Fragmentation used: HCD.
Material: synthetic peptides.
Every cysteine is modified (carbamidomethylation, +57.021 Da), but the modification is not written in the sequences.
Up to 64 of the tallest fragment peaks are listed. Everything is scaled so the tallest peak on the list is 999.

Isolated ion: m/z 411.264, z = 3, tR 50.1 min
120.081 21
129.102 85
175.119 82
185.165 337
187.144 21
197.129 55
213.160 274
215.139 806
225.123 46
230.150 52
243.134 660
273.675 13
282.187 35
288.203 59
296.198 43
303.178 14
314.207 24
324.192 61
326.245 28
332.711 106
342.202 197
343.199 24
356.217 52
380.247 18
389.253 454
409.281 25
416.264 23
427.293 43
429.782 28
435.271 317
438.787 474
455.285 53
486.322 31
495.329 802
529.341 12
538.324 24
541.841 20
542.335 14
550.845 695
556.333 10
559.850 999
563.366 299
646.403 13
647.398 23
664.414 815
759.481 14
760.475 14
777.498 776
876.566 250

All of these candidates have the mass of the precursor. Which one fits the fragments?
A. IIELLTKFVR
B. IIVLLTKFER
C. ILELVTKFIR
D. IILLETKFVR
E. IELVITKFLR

Answer: E
Match counts for b and y ions: 6 for A, 4 for B, 12 for C, 3 for D and 17 for E.

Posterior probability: 99%
Fragment matches: imm(F) (120.08); y1 (175.12); internal LV-CO (185.17); internal LV (213.16); a2 (215.14); b2-H2O (225.12); internal TK (230.15); b2 (243.13); y4-NH3²⁺ (273.68); y4²⁺ (282.19); y2 (288.20); internal VIT-H2O (296.20); internal VIT (314.21); internal ELV-H2O (324.19); internal LVI (326.25); y5²⁺ (332.71); internal ELV (342.20); b3 (356.22); y6-H2O²⁺ (380.25); y6²⁺ (389.25); a4 (427.29); y7-H2O²⁺ (429.78); y3 (435.27); y7²⁺ (438.79); b4 (455.29); y8-H2O²⁺ (486.32); y8²⁺ (495.33); b9²⁺ (529.34); y9-H2O²⁺ (550.85); y9²⁺ (559.85); y4 (563.37); y5-H2O (646.40); y5 (664.41); y6-H2O (759.48); y6-NH3 (760.48); y6 (777.50); y7 (876.57)